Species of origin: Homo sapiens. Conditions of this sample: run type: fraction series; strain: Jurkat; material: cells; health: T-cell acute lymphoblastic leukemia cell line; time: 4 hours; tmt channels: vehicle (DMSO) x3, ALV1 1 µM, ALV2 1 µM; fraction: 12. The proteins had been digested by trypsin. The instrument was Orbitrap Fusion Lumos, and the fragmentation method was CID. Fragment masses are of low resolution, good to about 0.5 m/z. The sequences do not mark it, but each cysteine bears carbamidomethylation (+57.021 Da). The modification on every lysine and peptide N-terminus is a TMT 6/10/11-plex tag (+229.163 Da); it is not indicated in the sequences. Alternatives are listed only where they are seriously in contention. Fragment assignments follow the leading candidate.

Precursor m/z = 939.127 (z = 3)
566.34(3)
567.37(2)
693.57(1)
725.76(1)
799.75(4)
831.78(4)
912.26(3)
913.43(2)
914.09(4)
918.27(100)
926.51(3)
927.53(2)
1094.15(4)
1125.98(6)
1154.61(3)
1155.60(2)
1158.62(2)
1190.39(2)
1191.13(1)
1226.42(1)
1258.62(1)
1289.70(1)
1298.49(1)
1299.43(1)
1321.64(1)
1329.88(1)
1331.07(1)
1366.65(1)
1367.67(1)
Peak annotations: y4 566.34, y4 M+1 567.37, b14 2+ 831.78, y7 926.51, y7 M+1 927.53, b19 2+ 1125.98, y9 1154.61, y9 M+1 1155.60, b20 2+ 1190.39, y11 1366.65, y11 M+1 1367.67
Assignment: AAGLATM[+15.9949]ISTMRPDIDNMDEYVR
Reliability: 35%
Runners-up: AAGLATMISTM[+15.9949]RPDIDNMDEYVR - 25%; another sequence or form - 40%